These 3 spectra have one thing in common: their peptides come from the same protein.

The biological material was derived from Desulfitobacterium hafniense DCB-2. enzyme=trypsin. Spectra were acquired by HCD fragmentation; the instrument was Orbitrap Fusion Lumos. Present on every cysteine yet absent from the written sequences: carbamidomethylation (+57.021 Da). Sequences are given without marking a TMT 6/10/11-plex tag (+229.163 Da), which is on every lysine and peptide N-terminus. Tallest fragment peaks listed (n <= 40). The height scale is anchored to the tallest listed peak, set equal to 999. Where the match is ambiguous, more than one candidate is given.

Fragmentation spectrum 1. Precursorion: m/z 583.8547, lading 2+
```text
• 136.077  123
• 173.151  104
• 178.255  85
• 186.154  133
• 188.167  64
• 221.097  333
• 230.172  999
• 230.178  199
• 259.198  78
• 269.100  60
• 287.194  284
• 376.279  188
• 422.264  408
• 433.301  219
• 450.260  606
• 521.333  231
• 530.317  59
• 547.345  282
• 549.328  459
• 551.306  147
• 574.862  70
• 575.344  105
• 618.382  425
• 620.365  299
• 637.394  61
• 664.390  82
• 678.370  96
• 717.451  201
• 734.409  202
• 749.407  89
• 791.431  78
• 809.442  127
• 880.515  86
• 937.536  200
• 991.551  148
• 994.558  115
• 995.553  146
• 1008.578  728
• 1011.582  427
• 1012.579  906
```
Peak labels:
376.279  y(1) +K
433.301  y(2) +G
547.345  y(3) +N
618.382  y(4) +A
717.451  y(5) +V
880.515  y(6) +Y
287.194  b(1) +G
450.260  b(2) +Y
549.328  b(3) +V
620.365  b(4) +A
734.409  b(5) +N
791.431  b(6) +G
530.317  y(3)-NH3
259.198  a(1)
422.264  a(2)
521.333  a(3)
575.344  precursor-NH3^2
136.077  immonium Y
230.172  intact tag
What it could be:
1. GYVANGK (99%)

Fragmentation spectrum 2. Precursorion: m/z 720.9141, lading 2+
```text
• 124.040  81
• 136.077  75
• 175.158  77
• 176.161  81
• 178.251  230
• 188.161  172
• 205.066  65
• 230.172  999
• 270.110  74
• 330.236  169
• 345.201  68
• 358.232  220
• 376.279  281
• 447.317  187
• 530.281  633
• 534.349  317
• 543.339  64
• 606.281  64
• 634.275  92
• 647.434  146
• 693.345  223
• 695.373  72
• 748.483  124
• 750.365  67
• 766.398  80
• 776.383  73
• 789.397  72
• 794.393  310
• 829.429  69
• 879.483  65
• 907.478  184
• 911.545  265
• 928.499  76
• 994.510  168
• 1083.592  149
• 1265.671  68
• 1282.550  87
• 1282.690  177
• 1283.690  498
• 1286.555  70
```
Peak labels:
376.279  y(1) +K
447.317  y(2) +A
534.349  y(3) +S
647.434  y(4) +I
748.483  y(5) +T
911.545  y(6) +Y
1083.592  y(8) +GD
358.232  b(1) +Q
530.281  b(3) +GD
693.345  b(4) +Y
794.393  b(5) +T
907.478  b(6) +I
994.510  b(7) +S
776.383  b(5)-H2O
330.236  a(1)
766.398  a(5)
879.483  a(6)
136.077  immonium Y
230.172  intact tag
What it could be:
1. QGDYTISAK (99%)

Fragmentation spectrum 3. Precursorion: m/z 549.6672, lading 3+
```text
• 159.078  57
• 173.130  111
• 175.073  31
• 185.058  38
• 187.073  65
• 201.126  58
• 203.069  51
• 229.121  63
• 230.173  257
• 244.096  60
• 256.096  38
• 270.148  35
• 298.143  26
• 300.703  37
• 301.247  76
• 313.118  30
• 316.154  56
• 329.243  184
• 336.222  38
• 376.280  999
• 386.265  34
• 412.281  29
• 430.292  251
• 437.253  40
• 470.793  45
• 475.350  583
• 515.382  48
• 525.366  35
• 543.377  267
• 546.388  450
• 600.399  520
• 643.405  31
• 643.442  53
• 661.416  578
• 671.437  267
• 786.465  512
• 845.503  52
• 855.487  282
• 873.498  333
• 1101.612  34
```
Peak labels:
376.280  y(1) +K
475.350  y(2) +V
546.388  y(3) +A
661.416  y(4) +D
329.243  b(1) +V
430.292  b(2) +T
543.377  b(3) +L
600.399  b(4) +G
671.437  b(5) +A
786.465  b(6) +D
873.498  b(7) +S
1101.612  b(9) +ID
643.405  y(4)-H2O
412.281  b(2)-H2O
525.366  b(3)-H2O
855.487  b(7)-H2O
301.247  a(1)
515.382  a(3)
643.442  a(5)
845.503  a(7)
159.078  int(AD-CO)
173.130  int(SI-CO)
175.073  int(DS-CO)
185.058  int(DS-H2O)
187.073  int(AD)
201.126  int(SI)
203.069  int(DS)
229.121  int(ID)
244.096  int(GAD)
298.143  int(DSI-H2O)
316.154  int(DSI)
230.173  intact tag
What it could be:
1. VTLGADSIDAVK (99%)

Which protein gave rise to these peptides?
Urocanate reductase (Dhaf_3960, B8FSI5).

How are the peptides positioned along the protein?
VTLGADSIDAVK (60-71), QGDYTISAK (311-319), GYVANGK (482-488).

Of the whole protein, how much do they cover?
The peptides include 28 of the 577 residues of the protein (5%).